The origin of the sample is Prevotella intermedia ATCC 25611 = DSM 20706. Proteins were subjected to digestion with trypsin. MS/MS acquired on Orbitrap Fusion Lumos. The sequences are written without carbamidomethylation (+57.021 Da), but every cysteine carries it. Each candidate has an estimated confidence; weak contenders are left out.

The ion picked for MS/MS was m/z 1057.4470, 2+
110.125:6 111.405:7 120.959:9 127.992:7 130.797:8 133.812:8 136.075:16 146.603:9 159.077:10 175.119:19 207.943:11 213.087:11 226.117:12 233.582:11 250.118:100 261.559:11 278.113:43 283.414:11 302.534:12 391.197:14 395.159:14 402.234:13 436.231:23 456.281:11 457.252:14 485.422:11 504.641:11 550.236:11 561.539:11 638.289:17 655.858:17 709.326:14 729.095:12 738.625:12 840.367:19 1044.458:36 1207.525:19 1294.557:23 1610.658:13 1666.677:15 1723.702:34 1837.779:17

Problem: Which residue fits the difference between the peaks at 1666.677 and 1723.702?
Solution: The two peaks differ by 57.025; this matches glycine (G), residue mass 57.021.

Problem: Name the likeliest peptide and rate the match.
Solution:
1. NYIGGGEESYGFMASDFNR - 0.99

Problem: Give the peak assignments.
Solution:
- immonium Y, 136.08
- int(AS), 159.08
- y1, 175.12
- a2, 250.12
- b2, 278.11
- b3, 391.20
- y3, 436.23
- y5, 638.29
- y6, 709.33
- y7, 840.37
- y9, 1044.46
- y10, 1207.53
- y11, 1294.56
- y15, 1666.68
- y16, 1723.70

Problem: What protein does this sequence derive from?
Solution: Phosphoglucomutase (PIOMA14_II_0795, A0A0S3UPC1), residues 437 to 455; the same sequence is also encoded elsewhere (other genes: 9).

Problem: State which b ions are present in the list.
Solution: b2 and b3.

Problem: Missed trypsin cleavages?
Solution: Missed cleavages: none.

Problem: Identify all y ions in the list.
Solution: y1, y3, y5, y6, y7, y9, y10, y11, y15 and y16.